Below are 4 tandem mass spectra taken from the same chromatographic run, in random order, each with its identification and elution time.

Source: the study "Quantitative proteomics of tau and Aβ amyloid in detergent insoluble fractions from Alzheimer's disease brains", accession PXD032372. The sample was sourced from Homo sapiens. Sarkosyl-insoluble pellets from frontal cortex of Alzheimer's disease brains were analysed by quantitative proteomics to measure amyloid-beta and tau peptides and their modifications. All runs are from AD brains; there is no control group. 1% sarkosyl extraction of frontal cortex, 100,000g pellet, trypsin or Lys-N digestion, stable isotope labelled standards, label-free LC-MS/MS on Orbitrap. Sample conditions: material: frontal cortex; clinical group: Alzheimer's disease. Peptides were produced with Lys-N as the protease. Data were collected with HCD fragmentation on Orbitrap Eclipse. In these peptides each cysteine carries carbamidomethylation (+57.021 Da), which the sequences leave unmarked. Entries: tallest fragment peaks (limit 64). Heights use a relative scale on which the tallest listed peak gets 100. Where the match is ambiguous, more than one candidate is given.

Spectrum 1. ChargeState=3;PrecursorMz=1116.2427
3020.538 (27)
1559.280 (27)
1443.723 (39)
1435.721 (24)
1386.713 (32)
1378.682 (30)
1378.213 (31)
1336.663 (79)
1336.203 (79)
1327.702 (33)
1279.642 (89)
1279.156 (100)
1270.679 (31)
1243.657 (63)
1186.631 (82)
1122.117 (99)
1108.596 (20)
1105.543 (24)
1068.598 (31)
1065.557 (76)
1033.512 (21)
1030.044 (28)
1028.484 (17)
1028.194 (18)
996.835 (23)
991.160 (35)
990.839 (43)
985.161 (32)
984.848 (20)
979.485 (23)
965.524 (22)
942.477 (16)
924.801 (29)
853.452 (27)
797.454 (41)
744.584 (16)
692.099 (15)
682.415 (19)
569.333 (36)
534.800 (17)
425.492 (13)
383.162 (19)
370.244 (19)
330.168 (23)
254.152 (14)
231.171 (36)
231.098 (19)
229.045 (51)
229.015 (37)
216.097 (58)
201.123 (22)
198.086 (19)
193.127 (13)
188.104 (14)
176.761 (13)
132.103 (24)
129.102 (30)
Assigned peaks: {"y1": 132.103, "y2": 231.171, "b3": 370.244, "b5": 569.333, "b6": 682.415, "b7": 797.454, "b10": 1068.598, "b10^2+": 534.800, "b17^2+": 965.524, "b18^2+": 1030.044, "b19^2+": 1065.557, "b20^2+": 1122.117, "b21^2+": 1186.631, "b22^2+": 1243.657, "b23^2+": 1279.156, "b24^2+": 1336.203, "b25^2+": 1386.713, "b26^2+": 1443.723, "b25-NH3^2+": 1378.213, "NT-CO internal": 188.104, "NT-H2O internal": 198.086, "LS internal": 201.123, "NT internal": 216.097, "TE internal": 231.098, "TEV internal": 330.168}
Ranking: {"KQLAQIDGTLSTIEFQREALENANTNTEVL": "99%"}
RT (min): 96.0

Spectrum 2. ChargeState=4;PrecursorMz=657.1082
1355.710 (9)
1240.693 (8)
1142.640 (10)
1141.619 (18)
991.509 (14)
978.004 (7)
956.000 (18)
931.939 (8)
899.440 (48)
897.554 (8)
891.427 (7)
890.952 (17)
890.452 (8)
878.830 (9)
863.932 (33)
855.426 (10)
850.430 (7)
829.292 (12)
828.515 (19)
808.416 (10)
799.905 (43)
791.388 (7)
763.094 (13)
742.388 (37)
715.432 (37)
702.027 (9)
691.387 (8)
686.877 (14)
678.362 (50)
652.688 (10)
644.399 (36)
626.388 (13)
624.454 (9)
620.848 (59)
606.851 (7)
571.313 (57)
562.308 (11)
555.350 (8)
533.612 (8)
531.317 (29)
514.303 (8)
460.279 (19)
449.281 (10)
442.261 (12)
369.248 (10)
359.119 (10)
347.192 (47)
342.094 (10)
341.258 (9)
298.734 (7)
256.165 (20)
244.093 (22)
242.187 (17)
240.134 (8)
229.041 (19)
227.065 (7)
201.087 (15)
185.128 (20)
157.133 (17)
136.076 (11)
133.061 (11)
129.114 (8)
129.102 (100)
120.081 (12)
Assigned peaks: {"y3": 347.192, "y4": 460.279, "y5": 531.317, "y6": 644.399, "y7": 715.432, "y8": 828.515, "y10^2+": 514.303, "y11": 1142.640, "b5": 624.454, "b8": 897.554, "b8^2+": 449.281, "b10": 1141.619, "b10^2+": 571.313, "b11": 1240.693, "b11^2+": 620.848, "b12": 1355.710, "b12^2+": 678.362, "b13^2+": 742.388, "b14^2+": 799.905, "b14^3+": 533.612, "b15^2+": 863.932, "b16^2+": 899.440, "b17^2+": 956.000, "b18^2+": 991.509, "y2-H2O": 201.087, "y4-H2O": 442.261, "y6-H2O": 626.388, "b10-H2O^2+": 562.308, "b14-NH3^2+": 791.388, "b15-NH3^2+": 855.426, "b16-H2O^2+": 890.452, "b16-NH3^2+": 890.952, "AL-CO internal": 157.133, "AL internal": 185.128, "IK internal": 242.187, "DQ internal": 244.093, "ALA internal": 256.165, "DQD internal": 359.119, "ALAL internal": 369.248, "imm(R)": 129.114}
Ranking: {"KRIIITGDEDVDQDQALALAIKEA": "99%"}
RT (min): 80.5

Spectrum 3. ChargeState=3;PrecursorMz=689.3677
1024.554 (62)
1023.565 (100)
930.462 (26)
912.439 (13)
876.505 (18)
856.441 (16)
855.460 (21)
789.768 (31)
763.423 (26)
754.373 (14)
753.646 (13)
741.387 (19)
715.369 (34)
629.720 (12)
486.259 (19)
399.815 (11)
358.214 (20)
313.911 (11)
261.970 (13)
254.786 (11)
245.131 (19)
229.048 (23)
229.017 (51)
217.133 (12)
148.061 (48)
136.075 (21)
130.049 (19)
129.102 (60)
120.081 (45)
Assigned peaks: {"y1": 148.061, "y5": 486.259, "y8": 855.460, "y10": 1023.565, "b2": 245.131, "b3": 358.214, "b6": 715.369, "b8": 930.462, "b13^2+": 741.387, "y1-H2O": 130.049, "b8-H2O": 912.439, "a2": 217.133, "imm(F)": 120.081}
Ranking: {"PFLELDTNLPANRVPAGLE": "99%"}
RT (min): 99.1

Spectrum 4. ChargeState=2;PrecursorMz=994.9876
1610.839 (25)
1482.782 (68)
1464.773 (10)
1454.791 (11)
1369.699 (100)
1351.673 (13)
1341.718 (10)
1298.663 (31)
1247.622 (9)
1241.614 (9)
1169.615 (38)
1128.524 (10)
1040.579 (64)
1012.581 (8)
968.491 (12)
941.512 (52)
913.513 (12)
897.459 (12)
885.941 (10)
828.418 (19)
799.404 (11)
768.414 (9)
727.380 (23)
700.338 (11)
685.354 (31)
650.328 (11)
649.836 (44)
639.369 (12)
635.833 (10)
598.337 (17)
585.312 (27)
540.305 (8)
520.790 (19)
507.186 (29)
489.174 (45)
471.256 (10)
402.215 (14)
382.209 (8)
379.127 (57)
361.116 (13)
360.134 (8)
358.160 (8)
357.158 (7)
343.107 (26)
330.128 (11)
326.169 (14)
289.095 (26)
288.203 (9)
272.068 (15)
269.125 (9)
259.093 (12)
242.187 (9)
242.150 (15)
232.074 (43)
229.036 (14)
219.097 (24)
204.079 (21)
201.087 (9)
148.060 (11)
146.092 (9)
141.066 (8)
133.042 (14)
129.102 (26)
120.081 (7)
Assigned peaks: {"y1": 148.060, "y2": 219.097, "y3": 379.127, "y4": 507.186, "b2": 242.187, "b3": 402.215, "b5": 598.337, "b6": 727.380, "b7": 828.418, "b8": 941.512, "b8^2+": 471.256, "b9": 1040.579, "b9^2+": 520.790, "b10": 1169.615, "b10^2+": 585.312, "b11": 1298.663, "b11^2+": 649.836, "b12": 1369.699, "b12^2+": 685.354, "b13": 1482.782, "b14": 1610.839, "b15^2+": 885.941, "y2-H2O": 201.087, "y3-H2O": 361.116, "y4-H2O": 489.174, "b13-H2O": 1464.773, "a8": 913.513, "a9": 1012.581, "a13": 1454.791, "CA-CO internal": 204.079, "CA internal": 232.074, "IQ internal": 242.150, "EE internal": 259.093, "QC internal": 289.095, "PVE internal": 326.169, "EEA internal": 330.128, "CPV internal": 357.158, "VEE internal": 358.160, "QCA internal": 360.134, "PVETL internal": 540.305, "PVETLV internal": 639.369, "imm(C(cam))": 133.042}
Ranking: {"KICPVETLVEEAIQCAE": "99%"}
RT (min): 105.5